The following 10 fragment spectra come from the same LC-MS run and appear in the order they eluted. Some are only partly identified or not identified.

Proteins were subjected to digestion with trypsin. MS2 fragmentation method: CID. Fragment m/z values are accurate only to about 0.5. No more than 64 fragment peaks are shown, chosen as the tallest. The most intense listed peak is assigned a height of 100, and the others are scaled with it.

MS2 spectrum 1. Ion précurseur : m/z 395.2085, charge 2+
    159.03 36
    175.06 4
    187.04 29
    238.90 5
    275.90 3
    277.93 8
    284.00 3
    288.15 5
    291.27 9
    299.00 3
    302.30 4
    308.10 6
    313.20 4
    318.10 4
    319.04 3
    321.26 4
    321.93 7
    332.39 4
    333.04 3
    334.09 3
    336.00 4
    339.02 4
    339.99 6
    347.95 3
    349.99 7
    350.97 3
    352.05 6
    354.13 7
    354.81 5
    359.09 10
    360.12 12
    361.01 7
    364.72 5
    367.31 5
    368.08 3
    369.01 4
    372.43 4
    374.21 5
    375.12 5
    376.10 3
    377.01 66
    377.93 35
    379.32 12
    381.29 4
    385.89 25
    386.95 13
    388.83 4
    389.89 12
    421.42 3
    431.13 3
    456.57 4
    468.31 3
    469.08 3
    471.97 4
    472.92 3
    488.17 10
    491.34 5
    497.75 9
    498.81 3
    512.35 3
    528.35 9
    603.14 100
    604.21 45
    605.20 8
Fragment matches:
y1+ +R: 175.06
y2+ +L: 288.15
y3+ +A: 359.09
y4+ +E: 488.17
y5+ +D: 603.14
b2+ +SV: 187.04
b4+ +DE: 431.13
b3-H2O+: 284.00
a2+: 159.03
y5+ M+1: 604.21
Possible identities:
1) SVDEALR (favoured)

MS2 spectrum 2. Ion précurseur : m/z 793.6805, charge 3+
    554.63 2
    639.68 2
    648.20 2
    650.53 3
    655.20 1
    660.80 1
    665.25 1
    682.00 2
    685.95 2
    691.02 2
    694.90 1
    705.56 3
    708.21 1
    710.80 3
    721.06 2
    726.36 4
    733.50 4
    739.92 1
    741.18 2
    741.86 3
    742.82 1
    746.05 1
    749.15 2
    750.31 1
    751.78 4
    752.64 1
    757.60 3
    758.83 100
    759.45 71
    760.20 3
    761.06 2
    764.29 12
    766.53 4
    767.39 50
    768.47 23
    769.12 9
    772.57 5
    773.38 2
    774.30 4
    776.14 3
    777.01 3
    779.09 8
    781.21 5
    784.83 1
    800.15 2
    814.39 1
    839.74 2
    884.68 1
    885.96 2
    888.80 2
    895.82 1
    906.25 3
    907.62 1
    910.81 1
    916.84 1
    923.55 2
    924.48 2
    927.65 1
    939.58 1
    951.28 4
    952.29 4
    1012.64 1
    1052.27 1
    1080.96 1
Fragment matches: no assignments
Possible identities: unidentified

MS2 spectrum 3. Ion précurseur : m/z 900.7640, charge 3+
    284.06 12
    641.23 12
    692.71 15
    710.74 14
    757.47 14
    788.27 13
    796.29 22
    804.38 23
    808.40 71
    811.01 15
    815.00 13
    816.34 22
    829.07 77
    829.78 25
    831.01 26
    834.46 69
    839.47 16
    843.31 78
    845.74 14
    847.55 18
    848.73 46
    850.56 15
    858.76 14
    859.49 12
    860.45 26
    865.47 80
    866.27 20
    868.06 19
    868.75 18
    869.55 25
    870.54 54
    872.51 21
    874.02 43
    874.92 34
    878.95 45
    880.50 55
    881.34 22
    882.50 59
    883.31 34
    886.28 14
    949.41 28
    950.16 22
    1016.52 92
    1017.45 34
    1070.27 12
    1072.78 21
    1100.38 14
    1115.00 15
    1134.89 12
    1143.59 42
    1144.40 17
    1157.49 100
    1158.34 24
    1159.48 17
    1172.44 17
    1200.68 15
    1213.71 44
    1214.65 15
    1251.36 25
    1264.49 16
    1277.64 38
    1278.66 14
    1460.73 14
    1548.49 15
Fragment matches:
y7+: 804.38
y9+ +PD: 1016.52
y19++: 1115.00
y20++ +G: 1143.59
y23+++ +TTL: 868.06
b13+: 1460.73
b15++ +SH: 843.31
b17++ +PD: 949.41
b21++: 1157.49
b22++ +L: 1213.71
b23++ +Q: 1277.64
b3-H2O+: 284.06
b16-H2O++: 882.50
y9+ M+1: 1017.45
Possible identities:
1) VTTLGETAERLC(cam)ESHPDATEDLQK (probable)
Theoretical neutral mass: 2699.2708 Da

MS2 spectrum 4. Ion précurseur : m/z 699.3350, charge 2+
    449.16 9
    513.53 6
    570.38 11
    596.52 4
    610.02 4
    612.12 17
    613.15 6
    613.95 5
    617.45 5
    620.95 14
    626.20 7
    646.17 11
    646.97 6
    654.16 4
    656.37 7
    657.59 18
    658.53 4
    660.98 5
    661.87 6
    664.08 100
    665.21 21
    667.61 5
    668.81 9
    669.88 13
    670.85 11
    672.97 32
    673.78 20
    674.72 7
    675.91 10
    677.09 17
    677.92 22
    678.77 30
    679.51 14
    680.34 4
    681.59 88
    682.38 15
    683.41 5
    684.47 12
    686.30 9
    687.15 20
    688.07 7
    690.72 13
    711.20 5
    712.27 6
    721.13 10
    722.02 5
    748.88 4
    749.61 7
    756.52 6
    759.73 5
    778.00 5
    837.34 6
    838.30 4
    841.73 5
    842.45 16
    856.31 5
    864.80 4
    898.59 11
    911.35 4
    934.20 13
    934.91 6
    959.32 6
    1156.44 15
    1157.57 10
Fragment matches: no assignments
Possible identities: no peptide assigned

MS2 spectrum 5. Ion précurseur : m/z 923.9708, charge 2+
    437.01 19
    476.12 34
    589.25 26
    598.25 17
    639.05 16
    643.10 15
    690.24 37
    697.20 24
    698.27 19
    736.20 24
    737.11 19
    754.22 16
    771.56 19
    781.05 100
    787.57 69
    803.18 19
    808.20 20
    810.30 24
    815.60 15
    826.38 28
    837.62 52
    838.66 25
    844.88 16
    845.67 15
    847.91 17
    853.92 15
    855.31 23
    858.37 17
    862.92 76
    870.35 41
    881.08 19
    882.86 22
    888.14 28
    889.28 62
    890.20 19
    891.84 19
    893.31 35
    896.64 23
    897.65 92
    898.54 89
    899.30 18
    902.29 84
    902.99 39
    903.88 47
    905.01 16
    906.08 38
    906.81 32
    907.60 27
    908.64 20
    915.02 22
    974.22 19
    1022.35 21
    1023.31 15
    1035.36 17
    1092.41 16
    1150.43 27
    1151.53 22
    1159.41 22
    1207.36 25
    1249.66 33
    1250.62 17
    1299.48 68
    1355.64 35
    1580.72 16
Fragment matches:
y7+: 808.20
y9+ +LN: 1035.36
y10+ +D: 1150.43
y11+ +V: 1249.66
y14+ +AFL: 1580.72
b5+: 598.25
b6+ +V: 697.20
b9-NH3+: 1022.35
b10-H2O+: 1092.41
precursor-H2O++: 915.02
b9-NH3+ M+1: 1023.31
y10+ M+1: 1151.53
y11+ M+1: 1250.62
Possible identities:
1) HEAFLVDLNAFENSIK (probable)
Theoretical neutral mass: 1845.9261 Da

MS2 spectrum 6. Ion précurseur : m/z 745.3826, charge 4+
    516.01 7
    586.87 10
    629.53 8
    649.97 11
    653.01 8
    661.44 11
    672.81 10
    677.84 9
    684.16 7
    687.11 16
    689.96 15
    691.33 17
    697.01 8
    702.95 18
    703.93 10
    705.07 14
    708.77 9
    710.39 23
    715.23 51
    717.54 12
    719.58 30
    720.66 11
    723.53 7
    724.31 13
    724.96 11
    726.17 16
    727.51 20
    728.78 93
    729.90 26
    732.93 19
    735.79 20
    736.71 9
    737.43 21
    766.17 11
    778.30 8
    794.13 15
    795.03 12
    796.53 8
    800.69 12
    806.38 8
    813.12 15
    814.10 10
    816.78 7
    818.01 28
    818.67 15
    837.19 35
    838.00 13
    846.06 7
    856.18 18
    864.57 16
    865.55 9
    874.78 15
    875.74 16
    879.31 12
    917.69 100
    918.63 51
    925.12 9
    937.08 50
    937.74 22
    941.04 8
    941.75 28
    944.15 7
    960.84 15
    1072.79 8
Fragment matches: no assignments
Possible identities: unassigned

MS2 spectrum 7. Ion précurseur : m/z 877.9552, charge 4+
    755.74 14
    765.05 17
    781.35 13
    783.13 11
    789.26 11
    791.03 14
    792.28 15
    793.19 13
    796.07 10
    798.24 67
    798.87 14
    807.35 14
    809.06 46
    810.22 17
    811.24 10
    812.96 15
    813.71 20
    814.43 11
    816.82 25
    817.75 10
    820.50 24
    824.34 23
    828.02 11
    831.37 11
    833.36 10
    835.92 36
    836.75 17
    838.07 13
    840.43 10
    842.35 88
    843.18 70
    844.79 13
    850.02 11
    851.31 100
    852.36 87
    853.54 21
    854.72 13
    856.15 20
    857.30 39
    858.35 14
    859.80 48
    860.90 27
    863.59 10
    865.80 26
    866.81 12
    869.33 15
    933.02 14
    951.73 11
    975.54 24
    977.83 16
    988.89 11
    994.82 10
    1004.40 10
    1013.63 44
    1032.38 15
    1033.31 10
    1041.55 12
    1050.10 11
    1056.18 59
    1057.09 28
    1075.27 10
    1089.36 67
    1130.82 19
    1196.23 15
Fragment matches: no assignments
Possible identities: none found

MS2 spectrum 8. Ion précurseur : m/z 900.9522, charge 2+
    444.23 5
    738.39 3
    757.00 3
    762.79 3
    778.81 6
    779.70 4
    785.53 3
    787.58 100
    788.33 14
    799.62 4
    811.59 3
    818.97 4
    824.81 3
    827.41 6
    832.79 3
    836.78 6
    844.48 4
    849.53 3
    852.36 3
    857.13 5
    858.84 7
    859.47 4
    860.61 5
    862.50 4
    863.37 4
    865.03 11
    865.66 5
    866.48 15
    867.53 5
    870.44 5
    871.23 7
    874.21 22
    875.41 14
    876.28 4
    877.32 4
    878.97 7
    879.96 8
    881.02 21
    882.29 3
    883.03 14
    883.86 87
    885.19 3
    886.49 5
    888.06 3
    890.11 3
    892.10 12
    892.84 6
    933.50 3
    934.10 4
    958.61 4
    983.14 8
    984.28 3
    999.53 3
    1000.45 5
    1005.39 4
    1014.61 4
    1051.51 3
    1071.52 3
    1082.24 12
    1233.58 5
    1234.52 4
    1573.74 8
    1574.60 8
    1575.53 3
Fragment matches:
y4+: 444.23
y6+ +FF: 738.39
y7+ +N: 852.36
y8+ +F: 999.53
y10+ +SF: 1233.58
y13+ +PNE: 1573.74
y13++: 787.58
precursor-H2O++: 892.10
y10+ M+1: 1234.52
y13+ M+1: 1574.60
Possible identities:
1) QVPNESFFNFFSPLK (favoured)

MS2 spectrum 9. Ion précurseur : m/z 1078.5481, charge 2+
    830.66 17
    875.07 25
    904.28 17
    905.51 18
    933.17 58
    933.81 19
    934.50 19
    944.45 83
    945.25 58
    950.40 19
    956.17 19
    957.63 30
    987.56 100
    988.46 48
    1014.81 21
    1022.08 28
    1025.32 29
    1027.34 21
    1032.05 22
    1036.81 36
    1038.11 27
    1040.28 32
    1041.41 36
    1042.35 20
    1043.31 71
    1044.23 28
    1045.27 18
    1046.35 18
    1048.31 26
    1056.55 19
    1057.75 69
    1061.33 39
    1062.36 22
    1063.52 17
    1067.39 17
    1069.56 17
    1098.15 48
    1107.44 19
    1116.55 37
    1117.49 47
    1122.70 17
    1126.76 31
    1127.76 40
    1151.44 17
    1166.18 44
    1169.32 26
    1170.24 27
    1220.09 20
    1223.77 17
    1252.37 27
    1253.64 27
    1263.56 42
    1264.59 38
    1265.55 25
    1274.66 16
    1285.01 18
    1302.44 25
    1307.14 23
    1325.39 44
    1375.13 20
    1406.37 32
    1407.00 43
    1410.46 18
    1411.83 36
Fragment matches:
y9+: 987.56
y10+ +E: 1116.55
y11+ +F: 1263.56
b9+: 1040.28
b10+ +E: 1169.32
b10-H2O+: 1151.44
precursor-H2O++: 1069.56
y9+ M+1: 988.46
y11+ M+1: 1264.59
Possible identities:
1) C(cam)VEQTGAFFEPTLAALFVR (uncertain)

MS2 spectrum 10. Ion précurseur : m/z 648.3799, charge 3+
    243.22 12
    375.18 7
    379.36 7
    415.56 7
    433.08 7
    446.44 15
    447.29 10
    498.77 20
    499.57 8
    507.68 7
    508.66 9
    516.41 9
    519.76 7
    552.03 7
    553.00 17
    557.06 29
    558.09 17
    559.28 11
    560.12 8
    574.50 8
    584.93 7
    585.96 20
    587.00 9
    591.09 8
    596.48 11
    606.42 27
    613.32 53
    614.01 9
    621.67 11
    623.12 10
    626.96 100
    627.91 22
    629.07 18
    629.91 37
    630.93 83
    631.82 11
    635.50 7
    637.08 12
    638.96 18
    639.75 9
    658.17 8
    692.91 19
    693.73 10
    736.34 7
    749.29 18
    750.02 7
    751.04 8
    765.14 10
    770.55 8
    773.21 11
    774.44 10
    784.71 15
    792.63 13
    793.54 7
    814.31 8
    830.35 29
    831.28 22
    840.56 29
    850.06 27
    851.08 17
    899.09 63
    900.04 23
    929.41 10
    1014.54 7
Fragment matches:
y4+: 446.44
y8+: 830.35
y9+ +V: 929.41
y16++: 765.14
b9+: 814.31
b11+ +SL: 1014.54
b11++: 507.68
b13++ +VG: 585.96
b15++ +DV: 692.91
b19++: 899.09
Possible identities:
1) IMGIATAGVSLVGDVISLVK (secure)
Theoretical neutral mass: 1942.1173 Da